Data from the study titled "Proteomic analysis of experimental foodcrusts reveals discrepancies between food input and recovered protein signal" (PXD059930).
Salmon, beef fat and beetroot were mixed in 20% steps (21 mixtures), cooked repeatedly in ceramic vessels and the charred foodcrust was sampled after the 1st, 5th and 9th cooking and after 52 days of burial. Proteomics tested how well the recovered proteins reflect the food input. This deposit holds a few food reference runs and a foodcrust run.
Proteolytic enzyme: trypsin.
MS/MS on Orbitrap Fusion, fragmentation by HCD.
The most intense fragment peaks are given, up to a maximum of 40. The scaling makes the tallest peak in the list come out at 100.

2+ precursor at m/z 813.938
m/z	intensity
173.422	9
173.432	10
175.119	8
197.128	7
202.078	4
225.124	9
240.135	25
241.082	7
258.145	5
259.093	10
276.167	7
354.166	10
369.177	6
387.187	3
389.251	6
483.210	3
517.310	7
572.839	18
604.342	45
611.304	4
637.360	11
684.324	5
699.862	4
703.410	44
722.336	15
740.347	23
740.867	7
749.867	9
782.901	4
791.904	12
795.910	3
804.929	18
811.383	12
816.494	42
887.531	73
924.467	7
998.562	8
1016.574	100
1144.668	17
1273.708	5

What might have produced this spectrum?
1) [Gln->pyro-Glu]-QLEEKEALVSQLTR - firm

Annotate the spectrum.
175.119  y1
197.128  a2
225.124  b2
240.135  int(EK-H2O)
241.082  int(EE-H2O)
258.145  int(EK)
259.093  int(EE)
276.167  y2
354.166  b3
369.177  int(EEK-H2O)
387.187  int(EEK)
389.251  y3
483.210  b4
517.310  y4
572.839  y10²⁺
604.342  y5
611.304  b5
637.360  y11²⁺
703.410  y6
722.336  b6-H2O
740.347  b6
804.929  prec-H2O²⁺
811.383  b7
816.494  y7
887.531  y8
924.467  b8
998.562  y9-H2O
1016.574  y9
1144.668  y10
1273.708  y11

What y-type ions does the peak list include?
y1, y2, y3, y4, y5, y6, y7, y8, y9, y10 and y11.

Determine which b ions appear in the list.
b2, b3, b4, b5, b6, b7 and b8.